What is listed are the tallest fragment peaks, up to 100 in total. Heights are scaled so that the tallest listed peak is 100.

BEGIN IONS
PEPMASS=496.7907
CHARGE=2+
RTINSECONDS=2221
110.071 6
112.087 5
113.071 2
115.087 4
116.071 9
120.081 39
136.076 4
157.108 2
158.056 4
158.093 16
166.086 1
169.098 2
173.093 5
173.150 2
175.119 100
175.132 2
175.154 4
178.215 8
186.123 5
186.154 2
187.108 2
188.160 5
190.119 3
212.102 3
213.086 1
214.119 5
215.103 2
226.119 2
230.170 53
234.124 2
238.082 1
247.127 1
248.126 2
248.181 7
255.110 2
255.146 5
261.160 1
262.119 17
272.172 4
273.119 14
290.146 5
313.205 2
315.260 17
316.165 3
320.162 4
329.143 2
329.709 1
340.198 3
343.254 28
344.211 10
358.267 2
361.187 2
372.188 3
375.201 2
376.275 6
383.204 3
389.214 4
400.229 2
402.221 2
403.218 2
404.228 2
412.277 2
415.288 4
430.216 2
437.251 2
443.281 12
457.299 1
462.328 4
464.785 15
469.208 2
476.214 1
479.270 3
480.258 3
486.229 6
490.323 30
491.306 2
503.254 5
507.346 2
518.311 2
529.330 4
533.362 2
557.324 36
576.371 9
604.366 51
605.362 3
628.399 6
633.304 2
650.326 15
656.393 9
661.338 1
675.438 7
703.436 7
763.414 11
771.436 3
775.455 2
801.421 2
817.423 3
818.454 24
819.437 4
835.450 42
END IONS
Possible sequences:
1. [+229.1629]-LFGGVDR | 65%
2. [+229.1629]-FLGGVDR | 10%
3. anything else | 25%
Precursor neutral mass: 991.567 Da
What each peak is for the leading candidate:
| m/z | ion |
|---|---|
| 112.09 | immonium R-NH3 |
| 120.08 | immonium F |
| 157.11 | y_1-H2O |
| 158.09 | y_1-NH3 |
| 175.12 | y_1 |
| 187.11 | int VD-CO |
| 214.12 | int GGV |
| 215.10 | int VD |
| 230.17 | whole tag |
| 262.12 | int FGG |
| 273.12 | y_2-NH3 |
| 290.15 | y_2 |
| 315.26 | a_1 |
| 329.14 | int GGVD |
| 343.25 | b_1 |
| 361.19 | int FGGV |
| 372.19 | y_3-NH3 |
| 389.21 | y_3 |
| 462.33 | a_2 |
| 486.23 | y_5-NH3 |
| 490.32 | b_2 |
| 503.25 | y_5 |
| 529.33 | b_3-H2O |
| 576.37 | a_4 |
| 604.37 | b_4 |
| 633.30 | y_6-NH3 |
| 650.33 | y_6 |
| 675.44 | a_5 |
| 703.44 | b_5 |
| 818.45 | b_6 |

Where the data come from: Sample species: Mus musculus. Experimental condition: run type: fraction series; material: soleus muscle. Proteolysis was carried out with trypsin. Peptides were fragmented with HCD and the spectra were recorded on LTQ Orbitrap Elite.